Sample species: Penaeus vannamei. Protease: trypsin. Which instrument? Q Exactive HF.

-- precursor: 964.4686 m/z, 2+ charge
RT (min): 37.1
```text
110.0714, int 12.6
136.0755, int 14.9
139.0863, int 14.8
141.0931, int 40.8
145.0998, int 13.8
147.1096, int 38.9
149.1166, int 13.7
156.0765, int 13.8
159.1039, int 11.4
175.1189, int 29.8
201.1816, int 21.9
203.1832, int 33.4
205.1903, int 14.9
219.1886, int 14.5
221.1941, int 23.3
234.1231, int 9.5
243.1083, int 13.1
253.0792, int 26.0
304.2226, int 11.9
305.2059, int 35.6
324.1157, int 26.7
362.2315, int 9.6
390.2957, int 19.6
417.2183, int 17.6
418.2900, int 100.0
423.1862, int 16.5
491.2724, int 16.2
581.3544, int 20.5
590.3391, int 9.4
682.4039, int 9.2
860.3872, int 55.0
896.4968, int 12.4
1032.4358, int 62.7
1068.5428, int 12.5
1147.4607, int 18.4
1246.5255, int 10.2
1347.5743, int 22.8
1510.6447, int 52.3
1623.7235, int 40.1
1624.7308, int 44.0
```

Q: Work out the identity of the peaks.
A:
y1+ +R	175.1189
y7+	860.3872
y9+ +GD	1032.4358
y10+ +D	1147.4607
y11+ +V	1246.5255
y12+ +T	1347.5743
y13+ +Y	1510.6447
b1+ +(itraq8)-I	418.2900
b2+ +Y	581.3544
b3+ +T	682.4039
b5+ +VD	896.4968
b7+ +GD	1068.5428
a1+	390.2957
imm Y	136.0755

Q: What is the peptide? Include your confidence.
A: (itraq8)-IYTVDGDYQGSSYR, 99%

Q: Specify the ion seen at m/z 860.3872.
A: The peak at m/z 860.3872 comes from y7+, that is, the last 7 residues (YQGSSYR), charge 1+.